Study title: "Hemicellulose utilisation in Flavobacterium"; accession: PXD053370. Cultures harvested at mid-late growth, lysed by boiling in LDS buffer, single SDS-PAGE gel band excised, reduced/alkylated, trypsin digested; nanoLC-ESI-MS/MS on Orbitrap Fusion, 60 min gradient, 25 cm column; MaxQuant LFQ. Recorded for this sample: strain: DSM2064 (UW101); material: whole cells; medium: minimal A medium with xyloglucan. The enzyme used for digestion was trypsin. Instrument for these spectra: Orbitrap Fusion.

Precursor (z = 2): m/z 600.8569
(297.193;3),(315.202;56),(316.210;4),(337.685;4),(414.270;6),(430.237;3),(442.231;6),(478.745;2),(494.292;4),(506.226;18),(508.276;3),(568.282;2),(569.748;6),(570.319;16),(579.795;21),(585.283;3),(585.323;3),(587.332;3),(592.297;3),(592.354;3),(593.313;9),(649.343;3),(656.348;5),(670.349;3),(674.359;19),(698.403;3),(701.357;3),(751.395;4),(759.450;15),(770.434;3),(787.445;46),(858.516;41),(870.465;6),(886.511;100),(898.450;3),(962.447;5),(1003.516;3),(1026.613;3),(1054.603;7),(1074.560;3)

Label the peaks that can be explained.
315.202 -> y_3+; 414.270 -> y_4+; 494.292 -> y_9++; 587.332 -> b_5+; 674.359 -> b_6+; 337.685 -> b_6++; 787.445 -> b_7+; 886.511 -> b_8+; 1054.603 -> b_10+; 297.193 -> y_3-H2O+; 656.348 -> b_6-H2O+; 759.450 -> a_7+; 858.516 -> a_8+; 1026.613 -> a_10+

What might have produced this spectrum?
GRPYLSIVPAK
Conf.: confident, 99%

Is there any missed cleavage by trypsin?
Missed cleavages: none.

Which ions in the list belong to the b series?
b5, b6, b7, b8 and b10.